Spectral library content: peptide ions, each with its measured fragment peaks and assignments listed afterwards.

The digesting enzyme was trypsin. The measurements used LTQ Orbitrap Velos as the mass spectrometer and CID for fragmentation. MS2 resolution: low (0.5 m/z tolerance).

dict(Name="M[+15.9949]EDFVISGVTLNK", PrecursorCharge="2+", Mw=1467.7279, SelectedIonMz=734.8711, msms={
    277.05: (74, "b2"),
    374.22: (73, "b3-H2O"),
    392.16: (142, "b3"),
    474.32: 64,
    475.36: (442, "y4"),
    476.46: (71, "y4 iso1"),
    511.28: (68, "a4"),
    538.40: 93,
    539.29: (220, "b4"),
    540.37: (68, "b4 iso1"),
    555.45: 75,
    557.32: 75,
    574.39: (56, "y5"),
    586.43: 83,
    610.39: (90, "a5"),
    621.40: (56, "b5-NH3"),
    631.51: (266, "y6"),
    632.54: (100, "y6 iso1"),
    638.36: (502, "b5"),
    639.40: (129, "b5 iso1"),
    656.46: 106,
    685.57: 150,
    686.48: 74,
    687.53: 87,
    688.40: 89,
    701.64: 101,
    703.15: 207,
    704.34: 65,
    706.60: 68,
    707.55: 87,
    713.27: 72,
    716.81: 172,
    717.60: 309,
    718.52: (906, "y7"),
    719.57: (290, "y7 iso1"),
    723.51: 132,
    726.15: (441, "precursor-H2O²⁺"),
    727.01: 84,
    751.45: (268, "b6"),
    752.50: (92, "b6 iso1"),
    814.50: 304,
    815.53: 65,
    820.47: (67, "b7-H2O"),
    831.61: (1000, "y8"),
    832.62: (369, "y8 iso1"),
    838.51: (142, "b7"),
    857.52: 61,
    890.63: 57,
    913.58: (253, "y9-NH3"),
    914.66: (63, "y9-NH3 iso1"),
    930.73: (435, "y9"),
    931.64: (156, "y9 iso1"),
    932.55: 90,
    976.53: (77, "b9-H2O"),
    994.56: (280, "b9"),
    995.68: (205, "b9 iso1"),
    996.66: 83,
    1026.72: 64,
    1077.77: (197, "y10"),
    1078.76: (127, "y10 iso1"),
    1095.71: (104, "b10"),
    1192.79: (176, "y11"),
    1193.83: (108, "y11 iso1"),
    1323.85: 61
})
How sure: 0.99

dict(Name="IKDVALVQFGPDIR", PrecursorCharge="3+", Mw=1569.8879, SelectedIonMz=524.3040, msms={
    250.72: (81, "y4²⁺"),
    279.07: 79,
    288.18: (204, "y2"),
    328.16: 55,
    352.61: 170,
    356.32: 116,
    364.22: 171,
    370.38: (238, "b7²⁺"),
    399.35: 83,
    407.86: (296, "y7-H2O²⁺"),
    413.94: 144,
    416.79: (500, "y7²⁺"),
    420.38: 173,
    434.34: (569, "b8²⁺"),
    456.31: (91, "b4"),
    458.32: 56,
    465.10: 59,
    466.34: (439, "y8²⁺"),
    478.10: 86,
    480.07: 76,
    485.39: 57,
    488.25: 64,
    491.91: 68,
    493.81: 362,
    496.34: 62,
    498.61: 65,
    499.39: 55,
    500.33: (584, "y4"),
    501.34: (98, "y4 iso1"),
    503.15: 50,
    506.24: 230,
    507.69: (462, "b9²⁺"),
    508.44: 175,
    512.31: 164,
    515.09: 71,
    545.24: 69,
    557.32: (966, "y5"),
    558.39: 260,
    613.07: 382,
    614.01: 77,
    626.47: 55,
    640.42: (460, "b6"),
    641.39: (118, "b6 iso1"),
    642.52: (204, "b12²⁺"),
    668.57: 77,
    671.05: 180,
    677.59: 207,
    678.50: 54,
    679.86: 52,
    704.40: (1000, "y6"),
    705.36: (205, "y6 iso1"),
    727.45: 166,
    728.57: 56,
    739.48: (400, "b7"),
    740.49: (121, "b7 iso1"),
    754.45: 52,
    768.46: 62,
    815.47: 74,
    832.46: (253, "y7"),
    833.51: (73, "y7 iso1"),
    844.49: 79,
    867.56: (156, "b8"),
    901.53: 60,
    915.52: 71
})
How sure: 0.99

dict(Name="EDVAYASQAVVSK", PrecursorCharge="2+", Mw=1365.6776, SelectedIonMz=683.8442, msms={
    234.13: (151, "y2"),
    245.10: (132, "b2"),
    326.12: (71, "b3-H2O"),
    333.21: (285, "y3"),
    344.17: (107, "b3"),
    346.15: 57,
    397.19: (166, "b4-H2O"),
    415.23: (116, "b4"),
    429.07: 79,
    432.35: (198, "y4"),
    503.40: (168, "y5"),
    511.41: 53,
    512.59: (68, "y10²⁺"),
    532.37: 69,
    550.39: (94, "a5"),
    560.38: (237, "b5-H2O"),
    561.67: 146,
    578.28: (299, "b5"),
    579.35: (95, "b5 iso1"),
    610.51: (53, "y12-H2O²⁺"),
    631.39: (289, "y6 or b6-H2O"),
    632.47: 90,
    648.49: 54,
    649.36: (206, "b6"),
    650.39: (53, "b6 iso1"),
    665.71: 174,
    666.53: 266,
    667.50: 83,
    674.78: (415, "precursor-H2O²⁺"),
    675.61: 312,
    676.50: 82,
    718.48: (708, "y7"),
    719.48: (193, "y7 iso1"),
    772.64: (57, "y8-NH3"),
    789.54: (1000, "y8"),
    790.59: (328, "y8 iso1"),
    811.52: 81,
    864.40: (71, "b8"),
    898.63: 52,
    911.27: 83,
    917.51: (86, "b9-H2O"),
    935.52: (213, "b9"),
    936.60: (99, "b9 iso1"),
    952.64: (729, "y9"),
    953.63: (322, "y9 iso1"),
    1016.59: (132, "b10-H2O"),
    1017.52: 80,
    1021.64: 66,
    1022.65: 66,
    1023.67: (342, "y10"),
    1024.66: (149, "y10 iso1"),
    1034.64: (300, "b10"),
    1035.59: (143, "b10 iso1"),
    1040.64: 57,
    1090.72: 54,
    1115.55: (91, "b11-H2O"),
    1116.63: 55,
    1122.73: (211, "y11"),
    1123.68: (103, "y11 iso1"),
    1133.66: (239, "b11"),
    1134.71: (138, "b11 iso1"),
    1135.74: 57,
    1220.70: 63,
    1240.69: 132
})
How sure: 0.99

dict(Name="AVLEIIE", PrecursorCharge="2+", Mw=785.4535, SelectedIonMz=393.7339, msms={
    130.02: (43, "y1-H2O"),
    143.09: 19,
    148.06: (296, "y1"),
    171.06: (39, "b2"),
    175.10: 19,
    200.19: 21,
    227.27: 26,
    228.21: 18,
    243.15: 15,
    251.14: 19,
    261.21: (113, "y2"),
    280.13: 18,
    284.10: (22, "b3"),
    293.19: 15,
    294.13: 17,
    295.18: 16,
    305.15: 48,
    320.28: 66,
    321.14: 16,
    322.25: 21,
    323.27: 22,
    329.26: 40,
    331.14: 31,
    333.17: 41,
    335.15: 52,
    336.23: 20,
    337.23: 31,
    342.59: 18,
    347.24: 43,
    348.24: 26,
    349.24: 46,
    350.18: 21,
    351.20: 15,
    356.29: (20, "y3-H2O"),
    357.32: 30,
    358.13: 24,
    359.29: 15,
    365.14: 52,
    366.16: 45,
    374.19: (225, "y3"),
    375.17: 250,
    376.18: 130,
    377.23: 50,
    378.55: 15,
    379.49: 15,
    382.01: 19,
    384.74: (214, "precursor-H2O²⁺"),
    387.24: 23,
    413.26: (257, "b4"),
    475.03: 34,
    476.08: 67,
    480.87: 26,
    483.46: 25,
    498.43: 16,
    503.30: (32, "y4"),
    505.12: 20,
    526.30: (261, "b5"),
    532.61: 44,
    540.12: 16,
    559.36: 46,
    611.52: 40,
    616.35: (132, "y5"),
    637.94: 15,
    639.41: (1000, "b6")
})
How sure: 0.98